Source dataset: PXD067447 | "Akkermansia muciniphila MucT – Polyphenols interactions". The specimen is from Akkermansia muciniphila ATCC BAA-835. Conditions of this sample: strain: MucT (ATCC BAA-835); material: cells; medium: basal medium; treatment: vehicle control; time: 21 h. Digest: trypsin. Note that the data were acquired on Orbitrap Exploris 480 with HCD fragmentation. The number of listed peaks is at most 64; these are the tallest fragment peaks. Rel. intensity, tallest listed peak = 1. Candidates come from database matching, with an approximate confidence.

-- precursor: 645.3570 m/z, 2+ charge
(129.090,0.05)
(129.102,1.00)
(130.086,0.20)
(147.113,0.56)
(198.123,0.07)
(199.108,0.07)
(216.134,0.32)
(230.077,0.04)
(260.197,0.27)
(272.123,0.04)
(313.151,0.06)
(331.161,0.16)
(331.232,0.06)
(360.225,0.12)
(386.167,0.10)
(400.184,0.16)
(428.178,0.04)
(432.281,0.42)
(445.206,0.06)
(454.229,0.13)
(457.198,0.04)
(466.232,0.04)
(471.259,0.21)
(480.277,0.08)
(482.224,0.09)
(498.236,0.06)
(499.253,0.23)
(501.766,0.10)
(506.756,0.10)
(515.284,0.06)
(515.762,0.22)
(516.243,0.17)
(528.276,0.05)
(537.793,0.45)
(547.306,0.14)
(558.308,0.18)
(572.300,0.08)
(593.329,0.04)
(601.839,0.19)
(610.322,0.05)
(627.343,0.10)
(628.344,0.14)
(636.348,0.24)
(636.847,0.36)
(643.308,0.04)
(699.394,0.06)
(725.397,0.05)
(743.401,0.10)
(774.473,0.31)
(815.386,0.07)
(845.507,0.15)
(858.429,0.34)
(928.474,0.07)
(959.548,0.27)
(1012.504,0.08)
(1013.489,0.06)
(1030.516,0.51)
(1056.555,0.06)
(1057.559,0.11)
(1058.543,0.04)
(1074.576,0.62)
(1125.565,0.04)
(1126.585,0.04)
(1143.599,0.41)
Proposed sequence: SKDNAKVDTAIK
How sure: high, 99%
Chemical formula: C54H96N16O20
Explained intensity: 78%
Cleavages seen: 10 of 11
Organism: Akkermansia muciniphila
Annotated peaks:
129.10 → y1-H2O
130.09 → y1-NH3
147.11 → y1
198.12 → b2-H2O
199.11 → b2-NH3
216.13 → b2
230.08 → int(DN)
260.20 → y2
313.15 → b3-H2O
331.16 → b3
331.23 → y3
428.18 → b4-NH3
432.28 → y4
445.21 → b4
480.28 → y9^2+
506.76 → b10-H2O^2+
515.76 → b10^2+
516.24 → b5
537.79 → y10^2+
547.31 → y5
572.30 → b11^2+
593.33 → y11-NH3^2+
601.84 → y11^2+
636.35 → p-H2O^2+
636.85 → p-NH3^2+
725.40 → b7-H2O
743.40 → b7
774.47 → y7
845.51 → y8
858.43 → b8
959.55 → y9
1012.50 → b10-H2O
1013.49 → b10-NH3
1030.52 → b10
1057.56 → y10-NH3
1074.58 → y10
1143.60 → b11